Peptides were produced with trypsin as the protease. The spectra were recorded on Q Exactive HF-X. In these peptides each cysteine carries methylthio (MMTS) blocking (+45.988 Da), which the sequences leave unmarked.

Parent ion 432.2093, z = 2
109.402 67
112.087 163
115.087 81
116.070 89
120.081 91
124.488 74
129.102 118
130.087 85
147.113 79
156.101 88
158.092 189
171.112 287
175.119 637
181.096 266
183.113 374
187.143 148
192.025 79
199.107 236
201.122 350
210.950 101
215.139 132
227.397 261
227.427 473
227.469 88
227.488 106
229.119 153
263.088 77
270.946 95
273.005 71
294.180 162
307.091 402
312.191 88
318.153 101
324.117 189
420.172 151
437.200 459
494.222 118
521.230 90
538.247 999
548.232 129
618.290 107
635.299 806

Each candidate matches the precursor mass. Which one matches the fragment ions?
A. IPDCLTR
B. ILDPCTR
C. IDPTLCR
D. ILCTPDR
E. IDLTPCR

Selected: C, IDPTLCR. How many b and y ions match? 2 for A, 1 for B, 7 for C, 1 for D and 5 for E.

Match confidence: 0.98
Peak annotations: Imm-R-NH3 (112.087) | y1-NH3 (158.092) | int(PT-CO) (171.112) | y1 (175.119) | int(PT-H2O) (181.096) | int(TL-CO) (187.143) | int(PT) (199.107) | a2 (201.122) | int(TL) (215.139) | b2 (229.119) | int(LC) (263.088) | int(PTL-H2O) (294.180) | y2-NH3 (307.091) | int(PTL) (312.191) | y5 2+ (318.153) | y2 (324.117) | y3-NH3 (420.172) | y3 (437.200) | y4 (538.247) | y5 (635.299)